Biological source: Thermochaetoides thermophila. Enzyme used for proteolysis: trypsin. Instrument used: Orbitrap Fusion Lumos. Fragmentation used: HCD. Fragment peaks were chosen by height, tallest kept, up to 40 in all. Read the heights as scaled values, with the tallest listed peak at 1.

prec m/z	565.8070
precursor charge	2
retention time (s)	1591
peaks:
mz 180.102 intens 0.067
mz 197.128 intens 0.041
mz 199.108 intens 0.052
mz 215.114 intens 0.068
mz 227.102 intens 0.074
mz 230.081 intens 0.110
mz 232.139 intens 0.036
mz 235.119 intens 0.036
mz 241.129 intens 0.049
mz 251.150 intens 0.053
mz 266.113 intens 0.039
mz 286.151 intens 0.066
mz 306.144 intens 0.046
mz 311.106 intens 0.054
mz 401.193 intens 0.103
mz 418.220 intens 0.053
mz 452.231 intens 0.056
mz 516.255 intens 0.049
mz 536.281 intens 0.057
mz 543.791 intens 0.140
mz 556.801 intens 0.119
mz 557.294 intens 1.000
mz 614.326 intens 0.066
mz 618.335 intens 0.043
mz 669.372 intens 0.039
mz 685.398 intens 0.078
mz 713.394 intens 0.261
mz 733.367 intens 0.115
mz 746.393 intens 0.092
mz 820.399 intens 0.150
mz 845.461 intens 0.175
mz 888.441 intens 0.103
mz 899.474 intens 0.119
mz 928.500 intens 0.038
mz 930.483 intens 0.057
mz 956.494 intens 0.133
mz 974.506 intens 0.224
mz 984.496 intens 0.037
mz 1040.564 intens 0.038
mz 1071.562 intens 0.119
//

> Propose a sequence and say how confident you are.
REVQTVWGR [0.99]

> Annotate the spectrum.
215.114,y(2)-NH3
232.139,y(2)
286.151,b(2)
401.193,y(3)-NH3
418.220,y(3)
556.801,parent-H2O++
557.294,parent-NH3++
614.326,b(5)
618.335,y(5)
685.398,a(6)
713.394,b(6)
746.393,y(6)
845.461,y(7)
899.474,b(7)
928.500,a(8)
956.494,b(8)
974.506,y(8)